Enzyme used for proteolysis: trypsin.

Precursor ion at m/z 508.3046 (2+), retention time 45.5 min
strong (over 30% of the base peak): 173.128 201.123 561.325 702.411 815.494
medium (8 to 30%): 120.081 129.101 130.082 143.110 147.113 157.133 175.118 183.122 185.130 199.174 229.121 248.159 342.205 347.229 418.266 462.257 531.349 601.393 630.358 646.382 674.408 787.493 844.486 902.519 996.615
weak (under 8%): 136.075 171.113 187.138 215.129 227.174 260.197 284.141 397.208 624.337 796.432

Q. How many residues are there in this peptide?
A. 9 residues long.

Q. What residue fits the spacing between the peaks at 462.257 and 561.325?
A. The residue matching the gap of 99.068 is valine (V), residue mass 99.068.

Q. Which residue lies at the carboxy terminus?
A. Lysine (K)

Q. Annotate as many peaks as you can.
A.
147.113  y1
260.197  y2
347.229  y3
462.257  y4
561.325  y5
674.408  y6
787.493  y7
902.519  y8
229.121  b2
342.205  b3
129.101  y1-H2O
201.123  a2

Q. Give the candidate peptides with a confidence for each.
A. LDLIVDSIK, high

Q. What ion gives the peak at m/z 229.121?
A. The identity of the m/z 229.121 peak is b2: the first 2 residues (LD), charge 1+.

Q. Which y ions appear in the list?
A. y1, y2, y3, y4, y5, y6, y7 and y8.

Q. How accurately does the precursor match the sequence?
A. Calculated m/z: 508.3053; error: -1.4 ppm.

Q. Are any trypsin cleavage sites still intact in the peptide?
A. No site was missed.